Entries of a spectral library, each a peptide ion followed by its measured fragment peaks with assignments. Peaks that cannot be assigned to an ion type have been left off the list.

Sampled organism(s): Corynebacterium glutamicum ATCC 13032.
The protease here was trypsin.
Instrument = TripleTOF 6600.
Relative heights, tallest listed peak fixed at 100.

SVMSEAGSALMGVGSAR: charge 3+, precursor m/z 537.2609
{104.055, 25}[Imm-M] {157.109, 4}[y1-H2O]
{158.094, 11}[y1-NH3] {159.114, 77}[a2]
{175.120, 17}[y1] {187.109, 16}[b2]
{217.082, 12}[int(SE)] {229.131, 10}[y2-NH3]
{288.122, 10}[int(SEA)] {318.150, 5}[b3]
{330.114, 8}[int(MSE-H2O)] {345.144, 5}[int(SEAG)]
{348.121, 7}[int(MSE)] {373.184, 22}[y4-NH3]
{387.168, 6}[b4-H2O] {390.211, 46}[y4]
{419.164, 5}[int(MSEA)] {489.277, 21}[y5]
{529.270, 13}[y6-NH3] {530.263, 5}[y12-NH3²⁺]
{546.299, 100}[y6] {660.323, 4}[y7-NH3]
{677.343, 65}[y7] {731.301, 5}[b8-H2O]
{790.429, 15}[y8] {861.453, 8}[y9]
{1005.519, 10}[y11] {1076.553, 9}[y12]
Reliability: very high

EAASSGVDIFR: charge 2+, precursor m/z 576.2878
{102.056, 32}[a1] {175.121, 100}[y1]
{305.159, 25}[y2-NH3] {317.147, 16}[int(AASS)]
{435.269, 73}[y3] {550.297, 40}[y4]
{706.386, 52}[y6] {793.425, 25}[y7]
{862.447, 20}[y8-H2O] {880.450, 52}[y8]
{951.487, 25}[y9]
Reliability: very high